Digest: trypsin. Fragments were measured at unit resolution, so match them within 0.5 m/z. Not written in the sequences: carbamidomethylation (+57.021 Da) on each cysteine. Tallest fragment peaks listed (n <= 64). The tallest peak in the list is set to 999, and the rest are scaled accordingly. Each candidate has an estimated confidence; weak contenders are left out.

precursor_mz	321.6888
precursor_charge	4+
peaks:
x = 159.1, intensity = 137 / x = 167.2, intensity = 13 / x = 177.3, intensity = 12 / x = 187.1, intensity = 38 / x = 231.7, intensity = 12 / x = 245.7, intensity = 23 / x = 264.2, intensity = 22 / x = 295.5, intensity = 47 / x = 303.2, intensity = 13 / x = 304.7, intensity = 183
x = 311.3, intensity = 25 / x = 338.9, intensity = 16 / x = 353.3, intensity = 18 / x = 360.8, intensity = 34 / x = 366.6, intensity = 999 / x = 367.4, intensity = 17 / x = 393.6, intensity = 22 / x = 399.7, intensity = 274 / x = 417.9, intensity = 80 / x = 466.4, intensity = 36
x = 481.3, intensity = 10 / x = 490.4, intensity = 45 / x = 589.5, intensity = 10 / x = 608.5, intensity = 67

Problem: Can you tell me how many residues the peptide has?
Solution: 11 residues in total.

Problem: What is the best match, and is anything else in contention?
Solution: SVR[+10.0083]PPEPYK[+8.0142]GK[+8.0142], firm, 98%

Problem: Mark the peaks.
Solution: a2 (159.1) | b2 (187.1) | y5++ (304.7) | y8+++ (311.3) | y9+++ (366.6) | y10+++ (399.7) | y7++ (417.9) | y8++ (466.4) | y5 (608.5)

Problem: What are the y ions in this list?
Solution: y5, y7, y8, y9 and y10.